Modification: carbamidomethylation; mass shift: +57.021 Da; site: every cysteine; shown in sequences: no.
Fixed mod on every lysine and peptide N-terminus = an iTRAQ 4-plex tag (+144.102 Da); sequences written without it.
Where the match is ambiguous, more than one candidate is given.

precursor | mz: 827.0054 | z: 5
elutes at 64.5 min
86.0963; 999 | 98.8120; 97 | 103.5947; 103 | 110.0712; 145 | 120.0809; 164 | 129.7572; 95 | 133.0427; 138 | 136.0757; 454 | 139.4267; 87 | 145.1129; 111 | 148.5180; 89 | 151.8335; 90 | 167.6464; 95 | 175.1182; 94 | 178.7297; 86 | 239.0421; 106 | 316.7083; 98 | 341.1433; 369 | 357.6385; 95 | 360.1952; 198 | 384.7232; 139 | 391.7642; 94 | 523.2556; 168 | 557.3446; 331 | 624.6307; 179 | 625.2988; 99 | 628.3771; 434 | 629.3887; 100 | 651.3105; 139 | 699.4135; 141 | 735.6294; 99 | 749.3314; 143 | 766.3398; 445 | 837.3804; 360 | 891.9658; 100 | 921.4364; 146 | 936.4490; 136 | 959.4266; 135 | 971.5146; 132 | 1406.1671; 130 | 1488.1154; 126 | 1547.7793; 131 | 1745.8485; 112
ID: IVAEAACAEGETIHNMPGGATPDQVYAALLVADQYGQR
P(correct): 0.90
Modified residues: only the fixed ones | Chemical formula: C175[13C]3H280N49[15N]O59S2 | Mass error: -1.3 ppm | Matched intensity: 63% | Cleavages seen: 11 of 37 | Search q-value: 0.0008 | Residues the ladder does not order: I1-E4, C7-M16, P17-L30, G36-Q37
Explained peaks:
86.0963; 999 "immonium L/I" | 98.8120; 97 "unknown" | 103.5947; 103 "unknown" | 110.0712; 145 "immonium H" | 120.0809; 164 "unknown" | 129.7572; 95 "unknown" | 133.0427; 138 "immonium C(cam)" | 136.0757; 454 "immonium Y" | 139.4267; 87 "unknown" | 145.1129; 111 "unknown" | 148.5180; 89 "unknown" | 151.8335; 90 "unknown" | 167.6464; 95 "unknown" | 175.1182; 94 "y(1)+" | 178.7297; 86 "unknown" | 239.0421; 106 "unknown" | 316.7083; 98 "unknown" | 341.1433; 369 "internal PDQ" | 357.6385; 95 "unknown" | 360.1952; 198 "y(3)+" | 384.7232; 139 "unknown" | 391.7642; 94 "unknown" | 523.2556; 168 "y(4)+" | 557.3446; 331 "b(4)+" | 624.6307; 179 "unknown" | 625.2988; 99 "unknown" | 628.3771; 434 "b(5)+" | 629.3887; 100 "unknown" | 651.3105; 139 "y(5)+" | 699.4135; 141 "b(6)+" | 735.6294; 99 "unknown" | 749.3314; 143 "y(6)-NH3+" | 766.3398; 445 "y(6)+" | 837.3804; 360 "y(7)+" | 891.9658; 100 "unknown" | 921.4364; 146 "b(16)++" | 936.4490; 136 "y(8)+" | 959.4266; 135 "unknown" | 971.5146; 132 "unknown" | 1406.1671; 130 "unknown" | 1488.1154; 126 "unknown" | 1547.7793; 131 "unknown" | 1745.8485; 112 "unknown"

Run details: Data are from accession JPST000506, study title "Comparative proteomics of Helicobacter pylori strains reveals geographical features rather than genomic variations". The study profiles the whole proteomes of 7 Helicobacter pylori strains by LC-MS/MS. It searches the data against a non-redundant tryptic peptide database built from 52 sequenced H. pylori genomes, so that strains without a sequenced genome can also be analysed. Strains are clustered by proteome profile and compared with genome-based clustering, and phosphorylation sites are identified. The sample: organism: Helicobacter pylori. Cleaved with trypsin.